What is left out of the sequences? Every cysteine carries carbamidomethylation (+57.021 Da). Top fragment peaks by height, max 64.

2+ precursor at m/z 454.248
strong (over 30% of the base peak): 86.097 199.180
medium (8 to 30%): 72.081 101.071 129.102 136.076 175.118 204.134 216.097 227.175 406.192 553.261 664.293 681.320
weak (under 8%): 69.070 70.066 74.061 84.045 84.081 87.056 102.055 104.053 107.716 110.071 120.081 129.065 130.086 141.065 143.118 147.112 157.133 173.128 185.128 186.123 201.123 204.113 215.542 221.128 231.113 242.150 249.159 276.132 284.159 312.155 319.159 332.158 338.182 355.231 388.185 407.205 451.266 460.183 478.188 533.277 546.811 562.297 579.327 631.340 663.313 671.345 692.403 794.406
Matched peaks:
  147.112 y1
  204.134 y2
  319.159 y3
  406.192 y4
  553.261 y5
  681.320 y6
  794.406 y7
  227.175 b2
  355.231 b3
  129.102 y1-H2O
  130.086 y1-NH3
  186.123 y2-H2O
  388.185 y4-H2O
  663.313 y6-H2O
  664.293 y6-NH3
  332.158 y6-H2O^2
  199.180 a2
  242.150 IQ internal
  276.132 QF internal
  478.188 QFSD internal
  84.045 Imm-Q-NH3
  84.081 Imm-K-NH3
  86.097 Imm-L/I
  101.071 Imm-Q
  120.081 Imm-F
Candidates, best first:
  IIQFSDGK	secure, 99%
Formula: C41H66N10O13
Theoretical neutral mass: 906.4811 Da
Explained intensity: 70%
Backbone bonds with an ion: 7 of 7
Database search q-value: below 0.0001
Measured neutral mass: 906.481 Da

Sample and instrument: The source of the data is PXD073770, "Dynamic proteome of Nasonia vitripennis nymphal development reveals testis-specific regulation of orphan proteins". Biological source: Nasonia vitripennis. For digestion, trypsin was used. Mass spectrometer: Q Exactive HF.